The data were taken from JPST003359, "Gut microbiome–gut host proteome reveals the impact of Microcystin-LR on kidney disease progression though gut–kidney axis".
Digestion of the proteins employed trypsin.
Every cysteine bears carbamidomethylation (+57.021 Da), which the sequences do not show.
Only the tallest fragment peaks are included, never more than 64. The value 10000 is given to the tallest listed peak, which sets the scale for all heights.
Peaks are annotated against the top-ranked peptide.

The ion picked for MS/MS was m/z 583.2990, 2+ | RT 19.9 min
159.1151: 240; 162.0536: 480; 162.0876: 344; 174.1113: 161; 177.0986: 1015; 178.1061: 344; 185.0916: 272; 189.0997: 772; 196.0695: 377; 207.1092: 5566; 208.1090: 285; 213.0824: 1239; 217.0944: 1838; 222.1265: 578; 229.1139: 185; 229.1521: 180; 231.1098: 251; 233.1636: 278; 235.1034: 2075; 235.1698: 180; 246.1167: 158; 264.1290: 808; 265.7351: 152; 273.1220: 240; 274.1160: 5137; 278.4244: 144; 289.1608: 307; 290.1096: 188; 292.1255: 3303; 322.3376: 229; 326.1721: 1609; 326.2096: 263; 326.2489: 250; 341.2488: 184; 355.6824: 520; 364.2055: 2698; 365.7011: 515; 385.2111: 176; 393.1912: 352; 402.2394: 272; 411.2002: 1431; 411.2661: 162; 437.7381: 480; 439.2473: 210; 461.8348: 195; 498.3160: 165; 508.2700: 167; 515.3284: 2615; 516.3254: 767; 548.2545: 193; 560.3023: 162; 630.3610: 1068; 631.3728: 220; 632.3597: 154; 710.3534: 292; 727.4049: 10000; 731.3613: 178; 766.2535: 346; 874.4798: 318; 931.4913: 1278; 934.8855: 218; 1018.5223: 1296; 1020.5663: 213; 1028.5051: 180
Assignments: {"y2+ +NR": 289.1608, "y3+ +I": 402.2394, "y4+ +L": 515.3284, "y5+ +D": 630.3610, "y6+ +P": 727.4049, "y6++": 364.2055, "y7+ +F": 874.4798, "y7++": 437.7381, "y8+ +G": 931.4913, "y9+ +S": 1018.5223, "b2+ +FS": 235.1034, "b3+ +G": 292.1255, "y3-NH3+": 385.2111, "y6-NH3++": 355.6824, "b2-H2O+": 217.0944, "b3-H2O+": 274.1160, "a2+": 207.1092, "a3+": 264.1290, "int PD-CO": 185.0916, "int PD": 213.0824, "int DL": 229.1139, "int PDL": 326.1721, "int PDLI": 439.2473, "a2+ 13C": 208.1090, "y4+ 13C": 516.3254, "y5+ 13C": 631.3728}
Proposed peptide: FSGFPDLINR
Posterior probability: 0.99
PTMs: none | Chemical formula: C54H80N14O15 | Error: -8.0 ppm | Bond coverage: 8 of 9 | Neutral mass: 1164.583 Da